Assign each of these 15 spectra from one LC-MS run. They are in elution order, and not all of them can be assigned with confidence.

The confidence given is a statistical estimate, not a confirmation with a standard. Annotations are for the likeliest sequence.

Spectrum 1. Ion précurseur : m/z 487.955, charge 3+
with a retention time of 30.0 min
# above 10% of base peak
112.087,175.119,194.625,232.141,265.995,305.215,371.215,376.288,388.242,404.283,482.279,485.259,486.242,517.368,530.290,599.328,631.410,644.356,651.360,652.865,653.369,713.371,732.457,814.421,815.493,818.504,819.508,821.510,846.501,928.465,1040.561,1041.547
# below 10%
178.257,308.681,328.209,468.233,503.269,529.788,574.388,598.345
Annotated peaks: y1 at 175.12, y3 at 388.24, y3^2 at 194.63, y4 at 503.27, y5^2 at 308.68, y9^2 at 529.79, b1 at 404.28, b2 at 517.37, b3 at 631.41, b4 at 732.46, b5 at 846.50, y3-NH3 at 371.22, y4-H2O at 485.26, y4-NH3 at 486.24, y5-H2O at 598.35, y5-NH3 at 599.33, y6-NH3 at 713.37, y7-NH3 at 814.42, y8-NH3 at 928.47, y9-H2O at 1040.56, y9-NH3 at 1041.55, a1 at 376.29, a5 at 818.50, p-NH3^3 at 482.28, imm(R-NH3) at 112.09, whole tag at 305.22, y9^2+i at 530.29
Best candidate: [+304.2071]-VLNTNIDGRR - firm, 99%
Calculated mass: 1460.8384 Da; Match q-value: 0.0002

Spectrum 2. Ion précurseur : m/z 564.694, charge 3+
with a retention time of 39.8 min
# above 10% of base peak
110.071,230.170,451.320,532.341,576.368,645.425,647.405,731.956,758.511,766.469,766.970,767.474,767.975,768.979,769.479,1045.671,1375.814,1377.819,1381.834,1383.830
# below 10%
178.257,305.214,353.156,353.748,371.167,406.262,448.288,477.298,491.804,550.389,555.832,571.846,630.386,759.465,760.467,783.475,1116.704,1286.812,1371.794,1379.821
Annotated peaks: y1 at 451.32, y2 at 550.39, y3^2 at 353.75, y6 at 1045.67, y7 at 1116.70, y9 at 1286.81, b1 at 406.26, b2 at 477.30, b3 at 576.37, b4 at 647.41, b8^2 at 571.85, whole tag at 305.21
Best candidate: [+304.2071]-TAVAPIERVK[+304.2071] - firm, 99%
Calculated mass: 1691.0591 Da; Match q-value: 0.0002

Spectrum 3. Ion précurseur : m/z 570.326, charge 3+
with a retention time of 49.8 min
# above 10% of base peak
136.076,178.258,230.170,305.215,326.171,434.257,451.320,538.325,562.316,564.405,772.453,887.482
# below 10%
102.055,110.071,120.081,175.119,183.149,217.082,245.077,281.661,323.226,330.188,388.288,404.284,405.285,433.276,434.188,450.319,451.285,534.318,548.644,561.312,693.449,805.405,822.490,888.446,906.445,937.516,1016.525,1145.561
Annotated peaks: y1 at 451.32, y2 at 564.41, y3 at 693.45, y4 at 822.49, y5 at 937.52, b1 at 434.26, b2 at 562.32, b4 at 772.45, b5 at 887.48, b6 at 1016.53, b7 at 1145.56, a2 at 534.32, internal-DE-CO at 217.08, internal-DE at 245.08, internal-PLD at 326.17, imm(E) at 102.06, whole tag at 305.22
Best candidate: [+304.2071]-EQPLDEELK[+304.2071] - firm, 99%
Calculated mass: 1707.9540 Da; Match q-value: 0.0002; Species: Mus musculus

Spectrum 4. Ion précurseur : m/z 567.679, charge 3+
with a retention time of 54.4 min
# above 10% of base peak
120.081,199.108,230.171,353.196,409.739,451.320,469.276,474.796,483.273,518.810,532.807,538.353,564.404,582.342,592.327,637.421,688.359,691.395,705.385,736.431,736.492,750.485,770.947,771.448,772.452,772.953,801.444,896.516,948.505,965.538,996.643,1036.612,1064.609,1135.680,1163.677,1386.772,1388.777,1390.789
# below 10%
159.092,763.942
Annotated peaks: y1 at 451.32, y2 at 538.35, y3 at 637.42, y4 at 736.49, y6 at 996.64, b3 at 705.39, b3^2 at 353.20, b4^2 at 409.74, b5 at 965.54, b5^2 at 483.27, b6 at 1064.61, b6^2 at 532.81, b7 at 1163.68, b7^2 at 582.34, b3-NH3 at 688.36, b4-NH3 at 801.44, b5-NH3 at 948.51, a6 at 1036.61, a7 at 1135.68, imm(F) at 120.08
Best candidate: [+304.2071]-REDLFVVSK[+304.2071] - firm, 99%
Calculated mass: 1700.0118 Da; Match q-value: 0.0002; Species: Mus musculus

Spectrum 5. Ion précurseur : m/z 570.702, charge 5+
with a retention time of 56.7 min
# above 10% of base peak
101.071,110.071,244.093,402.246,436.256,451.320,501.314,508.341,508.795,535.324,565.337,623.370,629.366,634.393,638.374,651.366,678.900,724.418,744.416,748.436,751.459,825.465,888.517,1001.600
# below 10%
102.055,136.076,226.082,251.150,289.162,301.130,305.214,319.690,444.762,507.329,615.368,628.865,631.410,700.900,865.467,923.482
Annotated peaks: y3 at 289.16, y4 at 402.25, y5 at 501.31, y6 at 638.37, y6^2 at 319.69, y7 at 751.46, y8 at 888.52, y8^2 at 444.76, y9 at 1001.60, y11^2 at 651.37, y12^2 at 700.90, y13^2 at 744.42, y16^2 at 865.47, b1 at 436.26, b2 at 535.32, b3 at 634.39, b4 at 748.44, a2 at 507.33, internal-NE-H2O at 226.08, internal-NE at 244.09, internal-HI at 251.15, internal-YH at 301.13, imm(Q) at 101.07, imm(E) at 102.06, imm(H) at 110.07, imm(Y) at 136.08, whole tag at 305.21
Best candidate: [+304.2071]-MVVNEGADGGQSVYHIHLHVLGGR - firm, 99%
Calculated mass: 2848.4727 Da; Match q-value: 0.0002; Species: Mus musculus

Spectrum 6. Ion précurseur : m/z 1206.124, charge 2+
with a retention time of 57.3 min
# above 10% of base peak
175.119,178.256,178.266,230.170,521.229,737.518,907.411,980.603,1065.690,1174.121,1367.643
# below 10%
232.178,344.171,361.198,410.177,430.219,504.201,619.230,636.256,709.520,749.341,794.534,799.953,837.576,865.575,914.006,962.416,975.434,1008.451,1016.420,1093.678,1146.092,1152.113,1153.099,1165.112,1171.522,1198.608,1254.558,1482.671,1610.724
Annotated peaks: y1 at 175.12, y2 at 361.20, y3 at 521.23, y4 at 636.26, y5 at 749.34, y7 at 907.41, y8 at 1008.45, y9 at 1171.52, b1 at 737.52, b2 at 794.53, b3 at 865.58, b4 at 980.60, b5 at 1093.68, y2-NH3 at 344.17, y3-NH3 at 504.20, y4-NH3 at 619.23, y10-CH4SO at 1254.56, y11-CH4SO at 1367.64, y12-CH4SO at 1482.67, y14-CH4SO at 1610.72, a1 at 709.52, a3 at 837.58, a5 at 1065.69, p-CH4SO^2 at 1174.12
Best candidate: [+304.2071]-K[+304.2071]GADIM[+15.9949]YTGTLDC[+57.0215]WR - firm, 99%
Calculated mass: 2410.2270 Da; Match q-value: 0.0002; Species: Mus musculus

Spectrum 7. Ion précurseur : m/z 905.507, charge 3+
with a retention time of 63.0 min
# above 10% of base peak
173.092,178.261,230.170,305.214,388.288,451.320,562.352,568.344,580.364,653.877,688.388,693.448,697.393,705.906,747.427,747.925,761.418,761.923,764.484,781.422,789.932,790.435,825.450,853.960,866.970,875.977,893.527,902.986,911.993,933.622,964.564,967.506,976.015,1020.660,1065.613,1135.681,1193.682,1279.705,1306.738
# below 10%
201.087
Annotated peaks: y1 at 451.32, y2 at 580.36, y3 at 693.45, y4 at 764.48, y5 at 893.53, y6 at 964.56, y7 at 1065.61, y9 at 1193.68, b5 at 933.62, b6 at 1020.66, b7 at 1135.68, b7^2 at 568.34, b9 at 1306.74, b9^2 at 653.88, b10^2 at 697.39, b11^2 at 761.42, b12^2 at 789.93, b13^2 at 825.45, b14^2 at 875.98, b16^2 at 976.02, y2-H2O at 562.35, b10-H2O^2 at 688.39, b12-NH3^2 at 781.42, b14-H2O^2 at 866.97, b15-NH3^2 at 902.99, b16-NH3^2 at 967.51, internal-AT at 173.09, internal-AE at 201.09, whole tag at 305.21, b11^2+i at 761.92, b12^2+i at 790.44
Best candidate: [+304.2071]-RVLLFSDGNSQGATAEAIEK[+304.2071] - firm, 99%
Calculated mass: 2713.4896 Da; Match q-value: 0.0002; Species: Mus musculus

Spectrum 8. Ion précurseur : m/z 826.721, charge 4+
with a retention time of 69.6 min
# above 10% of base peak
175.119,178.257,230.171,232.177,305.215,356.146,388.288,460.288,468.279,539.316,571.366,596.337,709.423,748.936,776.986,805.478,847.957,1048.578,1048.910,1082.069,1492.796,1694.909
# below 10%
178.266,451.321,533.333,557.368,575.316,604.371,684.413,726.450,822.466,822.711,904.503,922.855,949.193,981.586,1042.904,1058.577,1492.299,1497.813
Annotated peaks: y1 at 175.12, y4 at 460.29, y5 at 575.32, y8^2 at 604.37, y12 at 1694.91, y12^2 at 847.96, y13^2 at 904.50, y16^2 at 1082.07, b1 at 468.28, b2 at 539.32, b3 at 596.34, b4 at 709.42, b5^2 at 571.37, b7^2 at 684.41, b8^2 at 748.94, b9^2 at 805.48, p-NH3^4 at 822.47, internal-PEE at 356.15, whole tag at 305.22, p-NH3^4+i at 822.71
Best candidate: [+304.2071]-YAGLK[+304.2071]PEELPTC[+57.0215]ESLK[+304.2071]DTIAR - firm, 99%
Calculated mass: 3302.8366 Da; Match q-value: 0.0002; Species: Mus musculus

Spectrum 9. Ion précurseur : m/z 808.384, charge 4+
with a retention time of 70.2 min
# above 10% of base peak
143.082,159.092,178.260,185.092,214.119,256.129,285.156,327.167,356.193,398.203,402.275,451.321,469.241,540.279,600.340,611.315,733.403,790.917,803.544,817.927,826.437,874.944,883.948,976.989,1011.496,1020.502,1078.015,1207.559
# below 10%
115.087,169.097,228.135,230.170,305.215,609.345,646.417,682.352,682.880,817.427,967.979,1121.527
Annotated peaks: y1 at 451.32, y4 at 803.54, y4^2 at 402.28, b2 at 185.09, b3 at 256.13, b4 at 327.17, b5 at 398.20, b6 at 469.24, b7 at 540.28, b8 at 611.32, b9 at 682.35, a3 at 228.14, internal-AA-CO at 115.09, internal-AA at 143.08, internal-AAA at 214.12, internal-AAAA at 285.16, imm(W) at 159.09, whole tag at 305.22
Best candidate: [+42.0106]-AAAAAAAAAAGDSDSWDADTFSM[+15.9949]EDPVRK[+304.2071] - good, 90%
Calculated mass: 3229.4794 Da; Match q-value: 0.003

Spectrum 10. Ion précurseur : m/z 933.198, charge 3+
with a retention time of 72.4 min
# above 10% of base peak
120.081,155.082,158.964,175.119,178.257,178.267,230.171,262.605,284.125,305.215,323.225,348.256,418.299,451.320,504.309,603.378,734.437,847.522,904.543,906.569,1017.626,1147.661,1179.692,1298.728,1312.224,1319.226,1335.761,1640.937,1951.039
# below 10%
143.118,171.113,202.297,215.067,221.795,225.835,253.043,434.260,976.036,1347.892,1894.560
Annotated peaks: y1 at 175.12, y5 at 906.57, y7 at 1179.69, y9 at 1335.76, y15^2 at 976.04, b1 at 418.30, b5 at 734.44, b6 at 847.52, b7 at 904.54, b8 at 1017.63, b20^2 at 1312.22, whole tag at 305.22
Best candidate: [+304.2071]-LGSTAIGIQTSEGVC[+57.0215]LAVEK[+304.2071]R - good, 90%
Calculated mass: 2796.5665 Da; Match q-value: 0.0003; Species: Mus musculus

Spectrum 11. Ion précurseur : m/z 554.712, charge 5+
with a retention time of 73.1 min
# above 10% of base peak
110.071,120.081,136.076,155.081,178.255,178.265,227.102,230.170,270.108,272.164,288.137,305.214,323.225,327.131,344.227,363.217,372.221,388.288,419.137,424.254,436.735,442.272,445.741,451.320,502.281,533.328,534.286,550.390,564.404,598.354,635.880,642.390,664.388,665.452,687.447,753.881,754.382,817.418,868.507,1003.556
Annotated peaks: y1 at 451.32, y2 at 550.39, y3 at 687.45, y3^2 at 344.23, y8^2 at 635.88, y8^3 at 424.25, y9^2 at 664.39, b1 at 442.27, b2^2 at 272.16, b3 at 642.39, b4^2 at 372.22, b5^2 at 445.74, b6 at 1003.56, b6^2 at 502.28, b4-H2O^2 at 363.22, b5-H2O^2 at 436.74, internal-PG at 155.08, internal-PE at 227.10, internal-PGD at 270.11, internal-PGDG at 327.13, imm(H) at 110.07, whole tag at 305.21
Best candidate: [+304.2071]-HTVTM[+15.9949]IPGDGIGPELMLHVK[+304.2071] - firm, 99%
Calculated mass: 2768.5214 Da; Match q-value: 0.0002; Species: Mus musculus

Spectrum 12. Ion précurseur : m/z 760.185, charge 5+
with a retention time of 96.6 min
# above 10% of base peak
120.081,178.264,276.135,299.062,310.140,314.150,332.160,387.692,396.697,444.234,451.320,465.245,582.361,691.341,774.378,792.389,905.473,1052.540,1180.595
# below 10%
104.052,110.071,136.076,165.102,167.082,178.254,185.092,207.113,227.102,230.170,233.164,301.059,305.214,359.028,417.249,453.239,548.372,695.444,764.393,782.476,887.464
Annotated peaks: y1 at 451.32, y2 at 582.36, y3 at 695.44, y4 at 782.48, y10^2 at 764.39, b1 at 465.25, b3 at 691.34, b4 at 792.39, b5 at 905.47, b6 at 1052.54, b7 at 1180.60, b4-H2O at 774.38, b5-H2O at 887.46, internal-PS-H2O at 167.08, internal-PS at 185.09, internal-PE at 227.10, internal-FQ at 276.14, internal-PSF-H2O at 314.15, internal-PSF at 332.16, imm(M) at 104.05, imm(H) at 110.07, imm(F) at 120.08, imm(Y) at 136.08, whole tag at 305.21
Best candidate: [+304.2071]-C[+57.0215]PETLFQPSFIGMESAGIHETTYNSIMK[+304.2071] - good, 90%
Calculated mass: 3795.8807 Da; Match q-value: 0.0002

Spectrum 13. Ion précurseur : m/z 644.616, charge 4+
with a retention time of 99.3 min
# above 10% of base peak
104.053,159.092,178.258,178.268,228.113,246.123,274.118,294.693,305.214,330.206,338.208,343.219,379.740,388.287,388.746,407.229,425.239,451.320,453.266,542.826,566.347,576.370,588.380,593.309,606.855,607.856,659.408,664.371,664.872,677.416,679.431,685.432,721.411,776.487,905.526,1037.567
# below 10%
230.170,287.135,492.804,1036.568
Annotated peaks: y1 at 451.32, y2 at 588.38, y2^2 at 294.69, y3 at 685.43, y3^2 at 343.22, y7^2 at 542.83, y9^2 at 606.86, y10^2 at 664.37, b3 at 576.37, b4 at 677.42, b5 at 776.49, b6 at 905.53, b7 at 1036.57, b4-H2O at 659.41, internal-TGQ at 287.14, imm(M) at 104.05, whole tag at 305.21
Best candidate: [+304.2071]-SIATVEMVIDGATGQLPHK[+304.2071] - firm, 99%
Calculated mass: 2574.4337 Da; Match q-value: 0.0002; Species: Mus musculus

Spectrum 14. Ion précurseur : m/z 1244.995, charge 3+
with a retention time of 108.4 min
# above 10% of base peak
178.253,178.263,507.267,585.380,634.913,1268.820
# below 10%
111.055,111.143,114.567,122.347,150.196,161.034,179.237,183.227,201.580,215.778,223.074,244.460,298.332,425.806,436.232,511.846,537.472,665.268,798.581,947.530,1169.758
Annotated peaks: y4 at 436.23, y5 at 507.27, y9 at 947.53, b2^2 at 425.81, b4^2 at 511.85, b5 at 1169.76, b5^2 at 585.38, b6 at 1268.82, b6^2 at 634.91
Best candidate: [+304.2071]-K[+304.2071]ITAFVPNDGC[+57.0215]LNFIEENDEVLVAGFGR - good, 90%
Calculated mass: 3731.9478 Da; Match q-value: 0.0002; Species: Mus musculus

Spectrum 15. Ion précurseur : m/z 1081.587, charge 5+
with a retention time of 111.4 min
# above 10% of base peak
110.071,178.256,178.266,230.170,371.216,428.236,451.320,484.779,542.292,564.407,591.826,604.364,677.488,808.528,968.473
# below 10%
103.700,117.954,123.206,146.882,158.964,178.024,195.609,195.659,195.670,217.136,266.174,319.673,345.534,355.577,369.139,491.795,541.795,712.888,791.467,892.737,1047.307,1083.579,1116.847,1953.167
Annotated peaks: y1 at 451.32, y2 at 564.41, y3 at 677.49, b3 at 604.36, b4^2 at 371.22, b5^2 at 428.24, b6^2 at 484.78, b7 at 1083.58, b7^2 at 542.29, b8^2 at 591.83, b10^2 at 712.89, imm(H) at 110.07
Best candidate: [+304.2071]-LGEHNIDVLEGNEQFINAAK[+304.2071]IITHPNFNGNTLDNDIM[+15.9949]LIK[+304.2071] - fair, 80% / [+304.2071]-LGEHNIDVLEGNEQFINAAK[+304.2071]IITH[+15.9949]PNFNGNTLDNDIMLIK[+304.2071] - speculative, 5%
The site of the modification is ambiguous.
Species: Sus scrofa

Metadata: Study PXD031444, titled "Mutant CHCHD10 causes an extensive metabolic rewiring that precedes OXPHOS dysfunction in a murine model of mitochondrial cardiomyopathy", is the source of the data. The sample is from Mus musculus. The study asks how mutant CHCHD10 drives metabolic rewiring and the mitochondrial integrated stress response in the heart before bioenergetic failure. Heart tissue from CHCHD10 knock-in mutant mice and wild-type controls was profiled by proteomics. Heart tissue was minced, homogenized and lysed in 9 M urea, 50 mM Tris pH 8 with phosphatase and protease inhibitors. LC-MS/MS was run on an Orbitrap Fusion Lumos. Sample details: material: heart. Digestion: trypsin. Note that the data were acquired on Orbitrap Fusion Lumos with HCD fragmentation.